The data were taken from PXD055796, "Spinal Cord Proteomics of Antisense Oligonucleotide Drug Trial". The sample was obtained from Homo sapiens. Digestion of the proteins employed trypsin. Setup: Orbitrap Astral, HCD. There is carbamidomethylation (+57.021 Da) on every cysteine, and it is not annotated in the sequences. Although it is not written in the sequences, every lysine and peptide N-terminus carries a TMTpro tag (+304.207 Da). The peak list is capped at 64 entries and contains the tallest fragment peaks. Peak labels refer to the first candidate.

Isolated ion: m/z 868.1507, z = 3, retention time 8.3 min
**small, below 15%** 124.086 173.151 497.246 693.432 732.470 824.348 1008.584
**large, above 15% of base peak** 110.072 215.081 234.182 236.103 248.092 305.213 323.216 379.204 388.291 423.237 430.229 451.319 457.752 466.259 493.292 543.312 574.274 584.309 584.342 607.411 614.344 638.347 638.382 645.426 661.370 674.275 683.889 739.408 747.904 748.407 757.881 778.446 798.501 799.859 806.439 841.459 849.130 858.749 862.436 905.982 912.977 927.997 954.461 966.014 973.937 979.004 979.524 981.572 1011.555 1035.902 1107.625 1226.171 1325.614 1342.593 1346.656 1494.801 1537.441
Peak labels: {"451.32": "y1", "645.43": "y3", "323.22": "y3²⁺", "1107.63": "y7", "683.89": "b6²⁺", "748.41": "b7²⁺", "841.46": "b9²⁺", "979.52": "b11²⁺", "739.41": "b7-H2O²⁺", "905.98": "b10-H2O²⁺", "305.21": "cleaved tag"}
Proposed sequence: EKEEELEVSFEPPK [90%]
PTMs: only the fixed ones; Explained intensity: 26%; Bond coverage: 5 of 13; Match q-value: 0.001; Observed mass: 2601.430 Da; Order taken from the database: E1-L6, V8-S9, F10-E11